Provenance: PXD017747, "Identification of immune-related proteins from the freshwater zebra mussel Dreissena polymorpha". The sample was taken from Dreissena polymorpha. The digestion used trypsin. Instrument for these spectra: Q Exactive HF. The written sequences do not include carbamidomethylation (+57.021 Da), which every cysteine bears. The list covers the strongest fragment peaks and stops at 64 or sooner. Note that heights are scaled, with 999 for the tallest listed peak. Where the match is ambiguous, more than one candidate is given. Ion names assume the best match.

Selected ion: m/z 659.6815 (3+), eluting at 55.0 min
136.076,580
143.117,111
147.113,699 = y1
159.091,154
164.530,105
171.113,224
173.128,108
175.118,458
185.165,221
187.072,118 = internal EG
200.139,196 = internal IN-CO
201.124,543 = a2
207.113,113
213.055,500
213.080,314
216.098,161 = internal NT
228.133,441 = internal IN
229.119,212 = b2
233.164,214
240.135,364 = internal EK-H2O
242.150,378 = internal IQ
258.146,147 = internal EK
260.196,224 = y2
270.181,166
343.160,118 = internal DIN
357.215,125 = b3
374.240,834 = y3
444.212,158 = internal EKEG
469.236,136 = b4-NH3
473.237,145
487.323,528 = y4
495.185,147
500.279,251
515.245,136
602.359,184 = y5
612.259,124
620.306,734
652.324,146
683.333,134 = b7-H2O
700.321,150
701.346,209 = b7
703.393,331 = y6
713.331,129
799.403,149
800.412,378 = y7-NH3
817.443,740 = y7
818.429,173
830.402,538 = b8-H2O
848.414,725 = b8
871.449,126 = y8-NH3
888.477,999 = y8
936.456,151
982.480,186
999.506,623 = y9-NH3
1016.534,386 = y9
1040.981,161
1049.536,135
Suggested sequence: VEKEGASFIQANTDINIK
Probability correct: 0.99
Modifications: none
Chemical formula: C86H141N23O30
Calculated monoisotopic mass: 1976.0215 Da
Error: +0.6 ppm
Bonds covered: 13 of 17
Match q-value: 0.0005
Precursor neutral mass: 1976.023 Da
Order not fixed by the main ion series: V1-E2, E4-S7